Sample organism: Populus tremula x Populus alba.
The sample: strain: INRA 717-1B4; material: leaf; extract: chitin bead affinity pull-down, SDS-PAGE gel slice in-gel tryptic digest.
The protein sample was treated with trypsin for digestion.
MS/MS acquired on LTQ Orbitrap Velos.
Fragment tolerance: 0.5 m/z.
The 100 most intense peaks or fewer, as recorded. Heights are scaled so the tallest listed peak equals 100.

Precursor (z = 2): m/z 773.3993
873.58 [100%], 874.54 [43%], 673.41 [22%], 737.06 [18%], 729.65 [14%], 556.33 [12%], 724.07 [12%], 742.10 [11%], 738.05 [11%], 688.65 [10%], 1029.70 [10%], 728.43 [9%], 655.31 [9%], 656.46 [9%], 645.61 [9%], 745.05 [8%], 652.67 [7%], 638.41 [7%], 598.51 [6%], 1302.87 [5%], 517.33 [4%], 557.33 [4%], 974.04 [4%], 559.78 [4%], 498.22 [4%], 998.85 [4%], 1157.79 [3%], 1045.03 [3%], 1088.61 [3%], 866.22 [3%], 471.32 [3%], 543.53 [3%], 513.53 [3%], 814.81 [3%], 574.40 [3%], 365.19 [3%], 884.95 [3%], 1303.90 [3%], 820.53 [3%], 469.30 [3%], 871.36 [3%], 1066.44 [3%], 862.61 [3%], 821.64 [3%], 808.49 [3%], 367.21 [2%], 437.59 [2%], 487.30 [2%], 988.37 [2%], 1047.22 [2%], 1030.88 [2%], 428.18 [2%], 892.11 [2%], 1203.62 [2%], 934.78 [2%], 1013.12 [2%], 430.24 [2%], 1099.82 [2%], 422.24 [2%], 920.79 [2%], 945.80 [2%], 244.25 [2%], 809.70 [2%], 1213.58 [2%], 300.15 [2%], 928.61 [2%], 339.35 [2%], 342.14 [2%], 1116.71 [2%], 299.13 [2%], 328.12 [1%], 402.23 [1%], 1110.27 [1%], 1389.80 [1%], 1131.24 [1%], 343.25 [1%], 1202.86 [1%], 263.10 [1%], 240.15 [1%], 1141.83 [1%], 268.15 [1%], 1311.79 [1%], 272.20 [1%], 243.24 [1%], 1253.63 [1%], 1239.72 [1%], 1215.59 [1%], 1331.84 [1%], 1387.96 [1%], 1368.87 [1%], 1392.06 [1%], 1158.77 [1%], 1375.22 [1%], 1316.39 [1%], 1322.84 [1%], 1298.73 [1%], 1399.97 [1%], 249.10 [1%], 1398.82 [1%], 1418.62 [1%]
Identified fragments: 471.32: y_4, 517.33: b_5, 556.33: b_6-H2O, 574.40: b_6, 655.31: b_7-H2O, 673.41: b_7, 724.07: y_14++, 873.58: y_8, 874.54: y_8 iso1, 1029.70: y_10, 1030.88: y_10 iso1, 1157.79: y_11, 1158.77: y_11 iso1, 1203.62: b_12
Proposed sequence: VSSDQGVPASFQVPK
Match confidence: firm, 99%
Also possible: none
Mods: none; Calculated monoisotopic mass: 1544.7835 Da; Error: +0.4 ppm; Explained intensity: 46%; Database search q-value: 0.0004